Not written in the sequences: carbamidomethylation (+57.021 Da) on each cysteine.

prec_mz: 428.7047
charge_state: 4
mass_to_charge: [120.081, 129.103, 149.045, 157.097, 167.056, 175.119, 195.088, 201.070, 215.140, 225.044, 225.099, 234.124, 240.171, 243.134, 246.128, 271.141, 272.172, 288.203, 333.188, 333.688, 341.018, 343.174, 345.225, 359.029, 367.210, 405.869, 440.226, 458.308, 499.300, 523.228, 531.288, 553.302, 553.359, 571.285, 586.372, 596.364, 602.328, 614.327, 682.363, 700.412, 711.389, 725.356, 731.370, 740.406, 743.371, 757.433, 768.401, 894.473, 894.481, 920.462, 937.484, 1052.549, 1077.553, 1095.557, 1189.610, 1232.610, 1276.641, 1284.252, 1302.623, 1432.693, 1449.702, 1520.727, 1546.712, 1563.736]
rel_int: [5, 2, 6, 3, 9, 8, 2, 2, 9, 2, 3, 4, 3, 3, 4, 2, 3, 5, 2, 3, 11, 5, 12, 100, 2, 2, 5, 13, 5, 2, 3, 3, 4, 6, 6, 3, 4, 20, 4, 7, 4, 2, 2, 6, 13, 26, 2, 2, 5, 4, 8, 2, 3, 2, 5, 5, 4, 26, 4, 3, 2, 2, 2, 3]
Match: MNFSHGTPEDHK[Carbamyl]LR
Reliability: outside chance, 35%
Observed mass: 1710.790 Da
Annotation: 120.081 = F immonium | 175.119 = y1 | 288.203 = y2 | 596.364 = y4 | 711.389 = y5 | 725.356 = y12-NH3 2+ | 920.462 = y7-NH3 | 937.484 = y7 | 1077.553 = y9-H2O | 1095.557 = y9 | 1232.610 = y10 | 1302.623 = y11-NH3 | 1449.702 = y12-NH3 | 1563.736 = y13-NH3

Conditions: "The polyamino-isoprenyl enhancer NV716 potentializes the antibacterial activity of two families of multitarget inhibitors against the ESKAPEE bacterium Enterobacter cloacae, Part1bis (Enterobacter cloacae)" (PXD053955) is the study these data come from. organism=Enterobacter cloacae. Experimental condition: strain: ATCC 23355; material: cell lysate; extract: streptavidin enrichment of click-labelled proteins. For digestion, trypsin was used. The spectra were recorded on Q Exactive Plus. Note that fragments of known charge are reported as if singly charged.